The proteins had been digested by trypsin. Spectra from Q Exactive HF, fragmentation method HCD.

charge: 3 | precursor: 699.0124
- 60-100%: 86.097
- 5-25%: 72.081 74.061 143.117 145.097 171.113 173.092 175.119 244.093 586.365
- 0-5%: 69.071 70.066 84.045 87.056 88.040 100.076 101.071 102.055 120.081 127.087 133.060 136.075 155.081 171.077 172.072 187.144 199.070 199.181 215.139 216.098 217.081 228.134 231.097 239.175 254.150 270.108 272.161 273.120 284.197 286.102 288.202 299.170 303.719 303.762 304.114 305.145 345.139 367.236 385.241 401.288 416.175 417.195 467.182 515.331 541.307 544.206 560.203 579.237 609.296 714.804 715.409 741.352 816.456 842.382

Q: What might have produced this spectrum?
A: ATDQYSDTILGNTEANLLR
Match probability: 99%
Other possibilities: none found

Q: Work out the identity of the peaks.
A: y1 at 175.119; y2 at 288.202; y3 at 401.288; y4 at 515.331; y5 at 586.365; y6 at 715.409; y7 at 816.456; b2 at 173.092; b4 at 416.175; b5 at 579.237; b2-H2O at 155.081; b3-H2O at 270.108; a2 at 145.097; int LG-CO at 143.117; int LG at 171.113; int GN at 172.072; int TI-CO at 187.144; int TD-H2O at 199.070; int TI at 215.139; int NT at 216.098; int TD at 217.081; int NL at 228.134; int TE at 231.097; int DQ at 244.093; int GNT at 273.120; int ILG at 284.197; int SDT-H2O at 286.102; int ANL at 299.170; int SDT at 304.114; int TDQ at 345.139; int TILG at 385.241; int SDTI at 417.195; T immonium at 74.061; E-H2O immonium at 84.045; L/I immonium at 86.097; N immonium at 87.056; D immonium at 88.040; Q immonium at 101.071; E immonium at 102.055; Y immonium at 136.075

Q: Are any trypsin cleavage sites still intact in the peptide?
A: It has none.

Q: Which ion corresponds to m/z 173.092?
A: The peak at m/z 173.092 comes from b2, that is, the first 2 residues (AT), charge 1+.

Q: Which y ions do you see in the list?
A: y1, y2, y3, y4, y5, y6 and y7.